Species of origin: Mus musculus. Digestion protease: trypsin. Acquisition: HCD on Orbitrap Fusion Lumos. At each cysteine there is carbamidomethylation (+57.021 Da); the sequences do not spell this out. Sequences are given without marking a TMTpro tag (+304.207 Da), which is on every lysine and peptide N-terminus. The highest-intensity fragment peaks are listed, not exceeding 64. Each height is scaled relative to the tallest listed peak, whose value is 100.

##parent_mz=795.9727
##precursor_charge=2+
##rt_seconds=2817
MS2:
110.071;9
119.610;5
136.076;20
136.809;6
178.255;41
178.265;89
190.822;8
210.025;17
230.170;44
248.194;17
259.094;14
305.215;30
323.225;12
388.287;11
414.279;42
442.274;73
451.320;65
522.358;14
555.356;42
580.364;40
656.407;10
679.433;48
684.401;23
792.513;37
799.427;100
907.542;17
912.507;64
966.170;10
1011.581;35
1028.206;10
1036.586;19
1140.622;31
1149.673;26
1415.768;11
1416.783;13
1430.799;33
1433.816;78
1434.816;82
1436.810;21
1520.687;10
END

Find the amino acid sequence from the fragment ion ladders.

Precursor m/z 795.9727, charge 2+, neutral mass 1589.931 Da.

y fragments, read from the C-terminus, starting with one water and one proton (19.018):
y1 451.320: +432.302 = K(+304.21)
y2 580.364: +129.044 = E
y3 679.433: +99.069 = V
y4 792.513: +113.080 = L/I
y5 907.542: +115.029 = D
y6 1036.586: +129.044 = E
y7 1149.673: +113.087 = L/I
Step from the final y ion to the whole peptide (MH+): 441.27 = H with the terminal +304.21

The b series is read from the N-terminus and starts from a proton (1.007):
b1 442.274: +441.267 = H with the terminal +304.21
b2 555.356: +113.082 = L/I
b3 684.401: +129.045 = E
b4 799.427: +115.026 = D
b5 912.507: +113.080 = L/I
b6 1011.581: +99.074 = V
b7 1140.622: +129.041 = E
From: last b ion; to: whole peptide (MH+ - H2O); difference: 432.31 = K(+304.21)

Peptide match HLEDIVEK; calc. mass 1589.927 Da. These steps cannot tell L from I.

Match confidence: confident, 99%
Peak labels:
- Imm-H, 110.071
- cleaved tag, 305.215
- a1, 414.279
- b1, 442.274
- y1, 451.320
- b2, 555.356
- y2, 580.364
- a3, 656.407
- y3, 679.433
- b3, 684.401
- y4, 792.513
- b4, 799.427
- y5, 907.542
- b5, 912.507
- b6, 1011.581
- y6, 1036.586
- b7, 1140.622
- y7, 1149.673